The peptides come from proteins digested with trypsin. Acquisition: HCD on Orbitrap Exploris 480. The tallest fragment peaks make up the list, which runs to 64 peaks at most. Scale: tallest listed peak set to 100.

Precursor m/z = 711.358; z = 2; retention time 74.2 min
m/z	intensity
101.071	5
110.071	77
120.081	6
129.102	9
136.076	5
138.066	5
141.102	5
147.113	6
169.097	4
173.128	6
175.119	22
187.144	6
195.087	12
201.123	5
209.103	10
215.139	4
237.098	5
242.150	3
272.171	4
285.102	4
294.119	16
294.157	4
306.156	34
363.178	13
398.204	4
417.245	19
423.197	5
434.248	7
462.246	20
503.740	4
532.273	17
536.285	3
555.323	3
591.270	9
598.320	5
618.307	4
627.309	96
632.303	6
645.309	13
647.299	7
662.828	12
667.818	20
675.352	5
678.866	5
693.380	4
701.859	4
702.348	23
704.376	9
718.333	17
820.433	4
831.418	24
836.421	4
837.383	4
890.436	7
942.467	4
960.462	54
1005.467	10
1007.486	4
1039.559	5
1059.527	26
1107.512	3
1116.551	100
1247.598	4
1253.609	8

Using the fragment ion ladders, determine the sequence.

A neutral mass of 1420.701 Da follows from the precursor at m/z 711.358 with charge 2+.

y ions, from the C-terminus, starting at water plus a proton (19.018):
y1 175.119: +156.101 = R
y3 417.245: +242.126 = a mass that would fit E + L/I, or K + N
y4 532.273: +115.028 = D
y5 647.299: +115.026 = D
y6 718.333: +71.034 = A
y7 831.418: +113.085 = L/I
y8 960.462: +129.044 = E
y9 1059.527: +99.065 = V
y10 1116.551: +57.024 = G
y11 1253.609: +137.058 = H
How far from the last y ion to MH+? 168.10 = a mass that would fit A + P

The b series is read from the N-terminus and starts from a proton (1.007):
b2 169.097: +168.090 = a mass that would fit A + P
b3 306.156: +137.059 = H
b4 363.178: +57.022 = G
b5 462.246: +99.068 = V
b7 704.376: +242.130 = a mass that would fit E + L/I, or K + N
b 890.436: +186.060 = a mass that would fit W, or A + D, or E + G
b 1005.467: +115.031 = D
b 1247.598: +242.131 = a mass that would fit E + L/I, or K + N
Going from the last b ion to the whole peptide (MH+ minus water): 156.10 = R

The steps fix [168.090]HGVELADD[242.131]R, where a mass stands for residues that they leave open. I and L are not distinguished.

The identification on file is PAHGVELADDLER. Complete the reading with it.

- PA: calculated 168.090, observed 168.090
- LE: calculated 242.127, observed 242.131
Whole peptide: calculated 1420.695 Da, measured 1420.701.

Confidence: 99%
Labelled peaks:
- 110.071: imm(H)
- 141.102: a2
- 169.097: b2
- 175.119: y1
- 195.087: int HG
- 209.103: int AH
- 294.157: int HGV
- 306.156: b3
- 363.178: b4
- 417.245: y3
- 423.197: int HGVE
- 434.248: a5
- 462.246: b5
- 532.273: y4
- 618.307: y11-H2O^2+
- 627.309: y11^2+
- 647.299: y5
- 662.828: y12^2+
- 702.348: p-H2O^2+
- 704.376: b7
- 718.333: y6
- 831.418: y7
- 890.436: b9
- 960.462: y8
- 1005.467: b10
- 1059.527: y9
- 1116.551: y10
- 1247.598: b12
- 1253.609: y11